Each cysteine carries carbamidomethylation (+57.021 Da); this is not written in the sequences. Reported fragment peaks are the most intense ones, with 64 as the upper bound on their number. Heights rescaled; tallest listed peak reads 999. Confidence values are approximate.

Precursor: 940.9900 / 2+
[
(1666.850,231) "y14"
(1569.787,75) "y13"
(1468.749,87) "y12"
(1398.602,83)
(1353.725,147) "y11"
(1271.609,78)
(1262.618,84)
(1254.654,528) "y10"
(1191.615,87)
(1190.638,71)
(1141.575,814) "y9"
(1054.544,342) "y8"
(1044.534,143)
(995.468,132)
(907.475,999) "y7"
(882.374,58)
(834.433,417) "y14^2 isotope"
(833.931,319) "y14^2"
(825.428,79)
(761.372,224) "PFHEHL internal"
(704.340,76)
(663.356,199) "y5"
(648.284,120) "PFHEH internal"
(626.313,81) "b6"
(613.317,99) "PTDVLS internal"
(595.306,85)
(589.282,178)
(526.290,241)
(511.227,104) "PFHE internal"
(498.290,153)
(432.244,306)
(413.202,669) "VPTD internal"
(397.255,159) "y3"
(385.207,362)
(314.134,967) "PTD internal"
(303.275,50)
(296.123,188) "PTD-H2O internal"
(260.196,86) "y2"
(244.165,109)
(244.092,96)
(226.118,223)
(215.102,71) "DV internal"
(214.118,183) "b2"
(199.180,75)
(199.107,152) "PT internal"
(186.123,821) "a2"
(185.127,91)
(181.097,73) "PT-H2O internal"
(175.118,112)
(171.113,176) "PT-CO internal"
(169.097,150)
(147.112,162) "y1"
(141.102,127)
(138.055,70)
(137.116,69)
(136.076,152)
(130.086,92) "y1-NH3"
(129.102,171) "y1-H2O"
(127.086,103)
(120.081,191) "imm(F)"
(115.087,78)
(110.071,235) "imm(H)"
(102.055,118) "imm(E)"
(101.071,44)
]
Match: NVPTDVLSFPFHEHLK picked at isotope +1 (strong, 90%)
Formula: C88H130N22O24
Bonds covered: 12 of 15
Observed mass: 1879.965 Da (M+1 peak)

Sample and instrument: The sample was sourced from Homo sapiens. Recorded for this sample: strain: HEK293; material: cells; extract: total proteome; method: SILAC labelling; fraction: 08. Proteins were digested with trypsin. Fragment ions were generated by HCD.